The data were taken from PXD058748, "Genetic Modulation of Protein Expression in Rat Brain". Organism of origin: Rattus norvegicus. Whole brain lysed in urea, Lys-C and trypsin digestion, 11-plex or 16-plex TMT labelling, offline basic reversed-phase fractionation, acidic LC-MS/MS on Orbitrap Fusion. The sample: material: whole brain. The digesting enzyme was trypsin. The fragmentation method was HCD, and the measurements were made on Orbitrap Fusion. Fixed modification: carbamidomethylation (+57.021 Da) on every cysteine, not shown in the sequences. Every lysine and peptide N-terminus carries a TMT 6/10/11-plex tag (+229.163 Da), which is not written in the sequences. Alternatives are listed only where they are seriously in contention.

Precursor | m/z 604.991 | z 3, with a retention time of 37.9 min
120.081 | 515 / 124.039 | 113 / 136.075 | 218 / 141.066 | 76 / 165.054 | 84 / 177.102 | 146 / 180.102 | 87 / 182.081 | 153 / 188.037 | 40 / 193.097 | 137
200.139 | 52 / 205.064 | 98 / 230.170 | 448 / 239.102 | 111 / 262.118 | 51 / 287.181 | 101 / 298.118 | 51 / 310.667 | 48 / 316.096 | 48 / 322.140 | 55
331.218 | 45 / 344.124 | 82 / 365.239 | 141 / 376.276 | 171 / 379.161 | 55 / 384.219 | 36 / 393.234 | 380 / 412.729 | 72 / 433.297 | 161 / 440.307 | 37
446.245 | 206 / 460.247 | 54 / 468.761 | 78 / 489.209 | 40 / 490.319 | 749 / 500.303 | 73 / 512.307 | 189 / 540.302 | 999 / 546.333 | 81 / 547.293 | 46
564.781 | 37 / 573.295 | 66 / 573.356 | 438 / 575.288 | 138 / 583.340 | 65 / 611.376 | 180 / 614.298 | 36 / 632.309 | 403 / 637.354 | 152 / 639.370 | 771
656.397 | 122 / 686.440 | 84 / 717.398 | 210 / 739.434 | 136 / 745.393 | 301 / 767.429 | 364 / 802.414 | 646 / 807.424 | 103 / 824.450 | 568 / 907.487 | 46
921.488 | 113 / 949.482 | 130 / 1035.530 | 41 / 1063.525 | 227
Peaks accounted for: 490.319 y3, 802.414 b6, 120.081 imm F, 230.170 whole tag, 573.356 y4-CH4SO, 632.309 b4, 745.393 b5, 1063.525 b8, 717.398 a5, 446.245 b2, 376.276 y1, 433.297 y2, 637.354 y4, 575.288 b3, 949.482 b7, 921.488 a7, 686.440 y5-CH4SO, 310.667 y4-NH3++, 547.293 a3, 331.218 b1, 1035.530 a8, 614.298 b4-H2O
Interpretation: TDEGLGFNIM[+15.9949]GGK
Match probability: 99%
PTMs: oxidation on M10; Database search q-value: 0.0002; From protein: Protein lin-7 homolog B (Lin7b, Q9Z252); Location: 99-111; Neutral mass: 1811.951 Da; Order not shown by the fragments: none